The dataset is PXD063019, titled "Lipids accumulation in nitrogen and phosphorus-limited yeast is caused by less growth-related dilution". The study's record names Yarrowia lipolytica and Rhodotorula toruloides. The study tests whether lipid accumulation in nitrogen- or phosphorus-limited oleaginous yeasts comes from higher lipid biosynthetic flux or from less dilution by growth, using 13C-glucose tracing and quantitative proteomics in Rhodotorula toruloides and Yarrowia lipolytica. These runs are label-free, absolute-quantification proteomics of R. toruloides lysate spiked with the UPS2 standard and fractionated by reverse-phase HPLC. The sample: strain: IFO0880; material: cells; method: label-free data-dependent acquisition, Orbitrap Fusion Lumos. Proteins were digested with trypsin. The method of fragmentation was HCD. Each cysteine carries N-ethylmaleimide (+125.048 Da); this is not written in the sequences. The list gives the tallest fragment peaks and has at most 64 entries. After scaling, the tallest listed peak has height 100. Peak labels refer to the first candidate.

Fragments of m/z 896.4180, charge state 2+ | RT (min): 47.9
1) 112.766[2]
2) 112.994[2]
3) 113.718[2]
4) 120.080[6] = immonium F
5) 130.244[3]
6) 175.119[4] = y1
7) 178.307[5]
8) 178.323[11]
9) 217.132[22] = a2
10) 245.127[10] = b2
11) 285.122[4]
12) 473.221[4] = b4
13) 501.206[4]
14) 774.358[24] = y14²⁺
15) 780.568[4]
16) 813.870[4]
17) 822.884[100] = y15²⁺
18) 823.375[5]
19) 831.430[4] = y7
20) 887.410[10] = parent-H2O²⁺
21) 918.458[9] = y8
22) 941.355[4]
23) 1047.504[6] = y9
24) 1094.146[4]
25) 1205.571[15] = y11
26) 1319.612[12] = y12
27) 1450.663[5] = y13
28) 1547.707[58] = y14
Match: FPPMNGTESSEQLAQR (firm)
Modifications: none
Elemental formula: C75H118N22O27S
Mass error: -2.4 ppm
Share of listed intensity explained: 84%
Cleavages seen: 9 of 15
Residues whose order the peaks leave open: G6-T7, S10-Q15